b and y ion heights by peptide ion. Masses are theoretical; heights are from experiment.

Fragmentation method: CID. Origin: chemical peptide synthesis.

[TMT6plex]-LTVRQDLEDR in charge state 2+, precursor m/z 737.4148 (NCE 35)
1299.711 : 100 [b9]
1184.684 : 50 [b8]
1131.575 : 1 [y9]
1055.641 : 2 [b7]
942.557 : 90 [b6]
931.459 : 6 [y7]
827.530 : 2 [b5]
775.358 : 5 [y6]
699.471 : 11 [b4]
650.359 : 71 [b9 2+]
647.299 : 7 [y5]
592.845 : 4 [b8 2+]
566.291 : 2 [y9 2+]
543.370 : 3 [b3]
532.273 : 86 [y4]
515.767 : 5 [y8 2+]
471.782 : 5 [b6 2+]
466.233 : 1 [y7 2+]
444.302 : 1 [b2]
343.254 : 5 [b1]
290.146 : 34 [y2]

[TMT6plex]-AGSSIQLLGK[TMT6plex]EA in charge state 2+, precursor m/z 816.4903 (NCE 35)
1331.773 : 8 [y11]
1274.752 : 3 [y10]
1187.720 : 6 [y9]
1100.688 : 6 [y8]
1056.625 : 5 [b9]
999.604 : 21 [b8]
987.604 : 22 [y7]
886.520 : 26 [b7]
859.545 : 16 [y6]
773.435 : 59 [b6]
771.966 : 100 [b11 2+]
746.461 : 28 [y5]
707.445 : 47 [b10 2+]
666.390 : 6 [y11 2+]
645.377 : 13 [b5]
637.880 : 1 [y10 2+]
633.377 : 33 [y4]
594.363 : 2 [y9 2+]
576.355 : 5 [y3]
532.293 : 11 [b4]
445.261 : 7 [b3]
430.276 : 2 [y6 2+]
358.229 : 4 [b2]
301.207 : 7 [b1]

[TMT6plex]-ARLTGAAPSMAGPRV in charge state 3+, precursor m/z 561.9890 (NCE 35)
1054.621 : 4 [b9]
1013.520 : 4 [y11]
967.589 : 4 [b8]
956.498 : 4 [y10]
885.461 : 13 [y9]
870.536 : 48 [b7]
814.424 : 96 [y8]
799.499 : 22 [b6]
783.940 : 13 [b14 2+]
728.462 : 22 [b5]
717.371 : 57 [y7]
705.890 : 13 [b13 2+]
692.380 : 4 [y14 2+]
657.364 : 100 [b12 2+]
630.339 : 61 [y6]
628.853 : 96 [b11 2+]
614.329 : 9 [y13 2+]
593.334 : 78 [b10 2+]
570.393 : 4 [b3]
527.814 : 61 [b9 2+]
507.263 : 4 [y11 2+]
499.299 : 52 [y5]
484.298 : 17 [b8 2+]
457.308 : 4 [b2]
443.234 : 9 [y9 2+]
435.772 : 48 [b7 2+]
428.262 : 39 [y4]
407.716 : 39 [y8 2+]
400.253 : 35 [b6 2+]
371.240 : 9 [y3]
364.734 : 13 [b5 2+]
359.189 : 4 [y7 2+]
301.207 : 4 [b1]
229.158 : 13 [b2 2+]

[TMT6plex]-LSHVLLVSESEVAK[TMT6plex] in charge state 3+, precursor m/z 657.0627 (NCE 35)
991.650 : 5 [b7]
978.531 : 5 [y7]
892.582 : 3 [b6]
891.498 : 2 [y6]
797.456 : 69 [b13 2+]
779.498 : 2 [b5]
762.456 : 100 [y5]
712.403 : 51 [b11 2+]
675.424 : 7 [y4]
666.414 : 1 [b4]
604.366 : 7 [b9 2+]
595.845 : 10 [y9 2+]
567.345 : 1 [b3]
546.381 : 24 [y3]
539.303 : 4 [y8 2+]
496.329 : 9 [b7 2+]
447.313 : 59 [y2]
446.253 : 2 [y6 2+]
390.252 : 6 [b5 2+]
376.276 : 28 [y1]
333.710 : 2 [b4 2+]

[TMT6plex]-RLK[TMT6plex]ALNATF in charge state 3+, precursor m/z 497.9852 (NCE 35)
663.935 : 55 [b8 2+]
636.335 : 1 [y6]
613.411 : 52 [b7 2+]
577.892 : 36 [b6 2+]
520.871 : 10 [b5 2+]
464.329 : 7 [b4 2+]
428.810 : 100 [b3 2+]
386.271 : 71 [b1]
338.171 : 4 [y3]
267.134 : 10 [y2]
193.639 : 1 [b1 2+]
166.086 : 13 [y1]

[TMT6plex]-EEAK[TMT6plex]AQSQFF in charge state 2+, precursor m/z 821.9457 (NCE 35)
1330.737 : 1 [b8]
1284.679 : 6 [y9]
1202.678 : 4 [b7]
1155.636 : 12 [y8]
1115.646 : 8 [b6]
1084.599 : 5 [y7]
987.588 : 7 [b5]
916.550 : 8 [b4]
739.406 : 56 [b9 2+]
665.872 : 100 [b8 2+]
642.843 : 3 [y9 2+]
601.843 : 20 [b7 2+]
559.292 : 12 [b3]
558.327 : 21 [b6 2+]
494.297 : 7 [b5 2+]
488.255 : 12 [b2]
359.213 : 6 [b1]
313.155 : 1 [y2]

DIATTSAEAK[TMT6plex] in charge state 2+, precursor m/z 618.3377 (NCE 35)
1007.557 : 5 [y8]
936.520 : 8 [y7]
860.400 : 35 [b9]
835.472 : 17 [y6]
789.362 : 26 [b8]
734.425 : 33 [y5]
660.320 : 15 [b7]
647.393 : 30 [y4]
589.283 : 39 [b6]
576.355 : 70 [y3]
560.824 : 8 [y9 2+]
504.282 : 23 [y8 2+]
502.251 : 13 [b5]
468.764 : 8 [y7 2+]
447.313 : 52 [y2]
418.240 : 6 [y6 2+]
401.203 : 10 [b4]
376.276 : 100 [y1]
367.716 : 2 [y5 2+]
300.155 : 6 [b3]
229.118 : 4 [b2]

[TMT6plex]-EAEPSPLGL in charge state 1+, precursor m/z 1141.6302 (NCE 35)
1010.536 : 56 [b8]
953.514 : 53 [b7]
840.430 : 3 [b6]
783.425 : 8 [y8]
743.377 : 54 [b5]
712.388 : 2 [y7]
656.345 : 9 [b4]
583.345 : 19 [y6]
559.292 : 100 [b3]
486.292 : 1 [y5]
430.250 : 17 [b2]
399.260 : 9 [y4]
359.213 : 13 [b1]

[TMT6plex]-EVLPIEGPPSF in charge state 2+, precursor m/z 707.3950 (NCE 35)
1064.619 : 4 [b8]
1055.577 : 2 [y10]
967.566 : 73 [b7]
956.509 : 5 [y9]
910.545 : 100 [b6]
843.425 : 54 [y8]
781.502 : 51 [b5]
746.372 : 1 [y7]
668.418 : 4 [b4]
633.288 : 37 [y6]
571.365 : 89 [b3]
504.245 : 69 [y5]
458.281 : 8 [b2]
447.224 : 52 [y4]
359.213 : 2 [b1]
350.171 : 7 [y3]